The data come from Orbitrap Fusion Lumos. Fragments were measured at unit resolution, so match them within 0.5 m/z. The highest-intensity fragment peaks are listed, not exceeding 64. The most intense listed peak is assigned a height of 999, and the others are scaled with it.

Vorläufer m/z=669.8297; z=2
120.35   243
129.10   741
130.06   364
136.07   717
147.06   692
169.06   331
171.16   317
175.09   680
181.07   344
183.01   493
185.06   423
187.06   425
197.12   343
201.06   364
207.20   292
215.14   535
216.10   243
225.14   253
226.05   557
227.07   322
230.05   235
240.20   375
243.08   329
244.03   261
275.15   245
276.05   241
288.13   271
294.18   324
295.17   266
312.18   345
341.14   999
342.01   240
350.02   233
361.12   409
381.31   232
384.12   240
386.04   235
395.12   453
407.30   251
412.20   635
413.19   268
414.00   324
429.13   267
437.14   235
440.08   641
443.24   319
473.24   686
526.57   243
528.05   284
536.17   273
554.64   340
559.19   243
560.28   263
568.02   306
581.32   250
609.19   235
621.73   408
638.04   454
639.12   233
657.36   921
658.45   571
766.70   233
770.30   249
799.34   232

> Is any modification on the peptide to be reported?
Yes, the peptide carries ammonia loss on the N-terminus.

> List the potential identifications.
(-nh3)-QNDVEIPSPTQK (0.99)

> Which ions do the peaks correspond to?
341.14 is b3 | 657.36 is y6 | 129.10 is y1-18 | 147.06 is y1 | 473.24 is y4 | 440.08 is b4 | 226.05 is b2 | 560.28 is y5 | 770.30 is y7 | 275.15 is y2